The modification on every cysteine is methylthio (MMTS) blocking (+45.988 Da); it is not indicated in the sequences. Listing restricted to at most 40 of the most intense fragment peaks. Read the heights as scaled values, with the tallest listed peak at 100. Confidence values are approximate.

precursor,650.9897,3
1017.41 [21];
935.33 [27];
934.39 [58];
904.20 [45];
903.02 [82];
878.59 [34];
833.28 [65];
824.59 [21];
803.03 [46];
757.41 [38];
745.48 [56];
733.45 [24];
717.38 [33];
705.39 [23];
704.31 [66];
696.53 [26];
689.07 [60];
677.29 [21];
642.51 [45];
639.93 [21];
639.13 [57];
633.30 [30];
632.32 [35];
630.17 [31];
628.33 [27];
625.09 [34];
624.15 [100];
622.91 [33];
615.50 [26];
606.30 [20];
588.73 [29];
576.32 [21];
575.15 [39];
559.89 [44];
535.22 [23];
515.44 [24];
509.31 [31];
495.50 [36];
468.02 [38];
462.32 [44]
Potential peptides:
* GEKELAEFLTEEIDAEK | 99%
Modified residues: none | Share of listed intensity explained: 60% | Bond coverage: 9 of 16 | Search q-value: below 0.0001 | Measured neutral mass: 1949.947 Da
Fragment matches:
462.32: y4
468.02: y8^2+
509.31: b9^2+
515.44: y9-18^2+
559.89: b10^2+
575.15: y5
615.50: b11-18^2+
624.15: b11^2+
628.33: b6
689.07: b12^2+
704.31: y6
705.39: y6 isotope
745.48: b13^2+
757.41: b7
803.03: b14^2+
833.28: y7
903.02: b16^2+
934.39: y8
935.33: y8 isotope
1017.41: b9

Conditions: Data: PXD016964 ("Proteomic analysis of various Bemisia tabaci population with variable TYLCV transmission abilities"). The sample was prepared from Bemisia tabaci. Recorded for this sample: material: whole adult insects; medium: cotton seedlings. The digest was prepared with trypsin. Acquisition was done on LTQ Orbitrap Velos. Fragments were measured at unit resolution, so match them within 0.5 m/z.